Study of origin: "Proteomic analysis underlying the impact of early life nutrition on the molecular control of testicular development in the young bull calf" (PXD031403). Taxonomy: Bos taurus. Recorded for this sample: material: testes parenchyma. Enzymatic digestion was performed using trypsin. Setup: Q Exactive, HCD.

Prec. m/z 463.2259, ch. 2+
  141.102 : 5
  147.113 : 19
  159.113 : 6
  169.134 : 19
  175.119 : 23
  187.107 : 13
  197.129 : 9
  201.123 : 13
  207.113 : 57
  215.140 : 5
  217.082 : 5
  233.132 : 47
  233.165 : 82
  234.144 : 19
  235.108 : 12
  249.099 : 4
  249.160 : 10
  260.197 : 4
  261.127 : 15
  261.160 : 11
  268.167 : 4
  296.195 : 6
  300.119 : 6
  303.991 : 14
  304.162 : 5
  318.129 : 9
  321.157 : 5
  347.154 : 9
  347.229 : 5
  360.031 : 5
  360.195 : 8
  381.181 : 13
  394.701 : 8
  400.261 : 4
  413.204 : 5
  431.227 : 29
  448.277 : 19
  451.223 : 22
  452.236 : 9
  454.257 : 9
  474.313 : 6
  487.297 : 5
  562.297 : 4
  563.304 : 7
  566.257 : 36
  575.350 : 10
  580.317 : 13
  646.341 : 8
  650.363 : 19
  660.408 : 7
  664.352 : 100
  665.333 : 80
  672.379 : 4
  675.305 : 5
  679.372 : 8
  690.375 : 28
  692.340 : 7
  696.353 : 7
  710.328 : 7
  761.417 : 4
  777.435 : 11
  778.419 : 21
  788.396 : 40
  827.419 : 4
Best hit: M(ox)LVDFER, confident
Mods: oxidation on M1 | Elemental formula: C40H64N10O13S | Calculated mass: 924.4375 Da | Intensity explained: 28% | Backbone bonds with an ion: 5 of 6 | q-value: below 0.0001 | Protein's organism: Bos taurus | Residues whose order the peaks leave open: D4-F5
Fragment annotation:
  141.102 : 5 ?
  147.113 : 19 ?
  159.113 : 6 ?
  169.134 : 19 ?
  175.119 : 23 y1
  187.107 : 13 ?
  197.129 : 9 b2-64
  201.123 : 13 ?
  207.113 : 57 ?
  215.140 : 5 ?
  217.082 : 5 ?
  233.132 : 47 a2
  233.165 : 82 ?
  234.144 : 19 ?
  235.108 : 12 ?
  249.099 : 4 ?
  249.160 : 10 ?
  260.197 : 4 ?
  261.127 : 15 b2
  261.160 : 11 ?
  268.167 : 4 ?
  296.195 : 6 b3-64
  300.119 : 6 ?
  303.991 : 14 ?
  304.162 : 5 y2
  318.129 : 9 ?
  321.157 : 5 ?
  347.154 : 9 ?
  347.229 : 5 ?
  360.031 : 5 ?
  360.195 : 8 b3
  381.181 : 13 ?
  394.701 : 8 ?
  400.261 : 4 ?
  413.204 : 5 ?
  431.227 : 29 precursor-64^2
  448.277 : 19 ?
  451.223 : 22 ?
  452.236 : 9 ?
  454.257 : 9 ?
  474.313 : 6 ?
  487.297 : 5 ?
  562.297 : 4 ?
  563.304 : 7 ?
  566.257 : 36 y4
  575.350 : 10 ?
  580.317 : 13 ?
  646.341 : 8 ?
  650.363 : 19 ?
  660.408 : 7 ?
  664.352 : 100 ?
  665.333 : 80 y5
  672.379 : 4 ?
  675.305 : 5 ?
  679.372 : 8 ?
  690.375 : 28 ?
  692.340 : 7 ?
  696.353 : 7 ?
  710.328 : 7 ?
  761.417 : 4 ?
  777.435 : 11 ?
  778.419 : 21 y6
  788.396 : 40 ?
  827.419 : 4 ?
Another precursor seems to contribute: FITDTLSK, 2+, precursor 462.76. Ions: y1 147.113, y2 234.144, b2 261.160, y3 347.229, y4 448.277, y5 563.304, y6 664.352, y7 777.435